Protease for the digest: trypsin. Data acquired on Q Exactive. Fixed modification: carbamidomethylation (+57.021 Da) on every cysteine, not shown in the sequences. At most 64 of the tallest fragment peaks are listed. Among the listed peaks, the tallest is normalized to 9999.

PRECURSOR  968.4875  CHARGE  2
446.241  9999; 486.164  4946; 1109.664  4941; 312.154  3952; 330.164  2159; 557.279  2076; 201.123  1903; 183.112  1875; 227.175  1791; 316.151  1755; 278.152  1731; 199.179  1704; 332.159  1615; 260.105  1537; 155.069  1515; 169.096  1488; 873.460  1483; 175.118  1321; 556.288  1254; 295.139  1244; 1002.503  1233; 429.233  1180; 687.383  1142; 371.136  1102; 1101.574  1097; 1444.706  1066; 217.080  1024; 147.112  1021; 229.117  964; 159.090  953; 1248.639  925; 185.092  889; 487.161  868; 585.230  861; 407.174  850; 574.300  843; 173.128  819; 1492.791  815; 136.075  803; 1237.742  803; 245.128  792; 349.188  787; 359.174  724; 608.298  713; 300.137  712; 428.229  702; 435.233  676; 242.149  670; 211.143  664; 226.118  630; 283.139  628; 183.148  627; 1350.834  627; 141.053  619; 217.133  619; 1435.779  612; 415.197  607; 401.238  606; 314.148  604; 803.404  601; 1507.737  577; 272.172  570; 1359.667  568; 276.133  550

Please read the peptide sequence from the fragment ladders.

Taking the precursor at m/z 968.4875 with its charge of 2+, we get a neutral mass of 1934.960 Da.

y ladder as read from the C-terminus, with water plus a proton (19.018) as the base:
y1 147.112: +128.094 = K
y2 278.152: +131.040 = M
y3 349.188: +71.036 = A
y4 446.241: +97.053 = P
y5 574.300: +128.059 = Q
y6 687.383: +113.083 = L/I
y7 873.460: +186.077 = W
y8 1002.503: +129.043 = E
y9 1101.574: +99.071 = V
y10 1248.639: +147.065 = F
y12 1507.737: +259.098 = a gap that may be C(+57.02) + V, or M + Q (this step gives no order)
Last y ion to whole peptide (MH+): 428.23 = residues not identified by this step

Starting from a proton (1.007), the b series reads from the N-terminus:
b2 201.123: +200.116 = a gap that may be L/I + S, or T + V (this step gives no order)
b3 330.164: +129.041 = E
b4 429.233: +99.069 = V

These singly charged ions give only part of the sequence: <200.116>EV<259.098>FVEWLQPAMK. L = Leu or Ile.

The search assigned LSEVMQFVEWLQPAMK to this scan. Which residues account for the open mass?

LS accounts for the 200.116 gap (calc. 200.116).
MQ accounts for the 259.098 gap (calc. 259.099).
Total: 1934.963 Da calculated, 1934.960 Da from the precursor.

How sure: 99%
Fragment assignments: y1 = 147.112, imm(W) = 159.090, internal PA = 169.096, a2 = 173.128, b2-H2O = 183.112, b2 = 201.123, internal SE = 217.080, internal QP = 226.118, internal EV = 229.117, internal LQ = 242.149, internal MQ = 260.105, internal QF = 276.133, y2 = 278.152, internal PAM = 300.137, b3-H2O = 312.154, internal SEV = 316.151, b3 = 330.164, y3-NH3 = 332.159, y3 = 349.188, internal VMQ = 359.174, a4 = 401.238, internal MQF = 407.174, internal VEW = 415.197, y4-H2O = 428.229, b4 = 429.233, y4 = 446.241, y5 = 574.300, y6 = 687.383, y7 = 873.460, y8 = 1002.503, y9 = 1101.574, y10 = 1248.639, y11-NH3 = 1359.667, y12 = 1507.737